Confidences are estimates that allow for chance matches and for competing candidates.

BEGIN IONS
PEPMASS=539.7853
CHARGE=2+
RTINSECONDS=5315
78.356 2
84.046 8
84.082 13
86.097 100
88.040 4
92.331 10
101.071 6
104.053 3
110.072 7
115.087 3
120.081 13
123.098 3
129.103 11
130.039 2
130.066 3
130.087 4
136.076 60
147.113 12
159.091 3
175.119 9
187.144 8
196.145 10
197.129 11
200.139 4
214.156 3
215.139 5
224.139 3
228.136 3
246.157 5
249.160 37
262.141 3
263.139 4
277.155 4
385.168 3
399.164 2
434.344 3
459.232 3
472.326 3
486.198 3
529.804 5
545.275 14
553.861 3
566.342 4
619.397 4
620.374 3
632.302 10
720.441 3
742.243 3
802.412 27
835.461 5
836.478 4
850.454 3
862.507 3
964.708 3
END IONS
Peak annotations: {"147.113": "y1+ +K", "262.141": "y2+ +D", "545.275": "y4+ +PW", "632.302": "y5+ +S", "802.412": "y7+ +GL", "277.155": "b2+ +YL", "129.103": "y1-H2O+", "130.087": "y1-NH3+", "249.160": "a2+", "399.164": "internal PWD", "486.198": "internal SPWD", "84.082": "imm. K-NH3", "86.097": "imm. L/I", "88.040": "imm. D", "136.076": "imm. Y", "159.091": "imm. W"}
Rank 1: YLGLSPWDK
Match probability: 99%
PTMs: none | Elemental formula: C52H75N11O14 | Error: +6.1 ppm | Intensity explained: 63% | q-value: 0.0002 | Protein match: Protein CASP (Cux1, P70403) | Residues: 594-602 | Species: Mus musculus | Precursor neutral mass: 1077.556 Da

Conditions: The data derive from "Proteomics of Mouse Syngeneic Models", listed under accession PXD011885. Organism(s): Mus musculus. Digest: trypsin. MS/MS on Q Exactive, fragmentation by HCD.